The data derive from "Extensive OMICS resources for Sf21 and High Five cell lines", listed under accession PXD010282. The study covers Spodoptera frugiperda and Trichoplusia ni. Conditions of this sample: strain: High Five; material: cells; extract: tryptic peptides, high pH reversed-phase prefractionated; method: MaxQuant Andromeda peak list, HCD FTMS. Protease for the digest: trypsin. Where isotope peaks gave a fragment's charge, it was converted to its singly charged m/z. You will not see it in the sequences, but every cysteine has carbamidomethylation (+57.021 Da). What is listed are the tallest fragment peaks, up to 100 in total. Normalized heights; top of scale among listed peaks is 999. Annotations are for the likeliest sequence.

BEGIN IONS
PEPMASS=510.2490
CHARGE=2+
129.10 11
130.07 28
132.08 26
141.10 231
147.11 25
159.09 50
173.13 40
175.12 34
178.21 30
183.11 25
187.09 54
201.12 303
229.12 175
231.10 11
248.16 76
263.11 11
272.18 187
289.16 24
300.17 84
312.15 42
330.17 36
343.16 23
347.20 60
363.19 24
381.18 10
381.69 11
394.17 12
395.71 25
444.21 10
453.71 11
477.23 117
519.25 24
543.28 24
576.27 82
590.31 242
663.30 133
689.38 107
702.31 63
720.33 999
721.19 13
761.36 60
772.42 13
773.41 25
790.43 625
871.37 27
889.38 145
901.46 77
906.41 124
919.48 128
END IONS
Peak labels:
- 175.12: y1 +R
- 347.20: y3 +TA
- 519.25: y5 +GD
- 576.27: y6 +G
- 663.30: y7 +S
- 720.33: y8 +G
- 906.41: y9 +W
- 453.71: y9++
- 300.17: b2 +LW
- 702.31: y8-H2O
- 889.38: y9-NH3
- 272.18: a2
- 159.09: imm(W)
Possible peptides:
- LWGSGGDTAR (99%)
Chemical formula: C43H66N14O15 | Calculated mass: 1018.4832 Da | Share of listed intensity explained: 42% | Taxon: Trichoplusia ni | Order taken from the database: G6-D7, T8-A9